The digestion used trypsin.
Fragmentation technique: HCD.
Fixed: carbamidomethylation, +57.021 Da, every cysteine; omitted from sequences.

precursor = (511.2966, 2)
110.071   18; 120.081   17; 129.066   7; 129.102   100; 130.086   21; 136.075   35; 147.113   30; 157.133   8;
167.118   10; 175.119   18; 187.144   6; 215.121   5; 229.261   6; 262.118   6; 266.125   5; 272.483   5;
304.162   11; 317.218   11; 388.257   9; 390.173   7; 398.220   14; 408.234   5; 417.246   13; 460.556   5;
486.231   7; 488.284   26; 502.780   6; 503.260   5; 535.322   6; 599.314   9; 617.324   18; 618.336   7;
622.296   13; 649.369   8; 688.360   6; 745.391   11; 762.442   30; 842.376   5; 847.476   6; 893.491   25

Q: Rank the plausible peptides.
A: KMLNFAGIK, secure, 99%

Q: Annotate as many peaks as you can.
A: 120.081 [immonium F]; 129.102 [y1-H2O]; 130.086 [y1-NH3]; 147.113 [y1]; 317.218 [y3]; 388.257 [y4]; 502.780 [p-NH3++]; 535.322 [y5]; 649.369 [y6]; 688.360 [b6-NH3]; 762.442 [y7]; 893.491 [y8]

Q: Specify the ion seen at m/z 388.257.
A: What appears at m/z 388.257 is y4, namely the last 4 residues (AGIK), charge 1+.

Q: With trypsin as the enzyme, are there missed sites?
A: Cleavage did not occur after K1; the total is 1.

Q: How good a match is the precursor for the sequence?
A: The theoretical m/z is 511.2968, which gives an error of -0.4 ppm.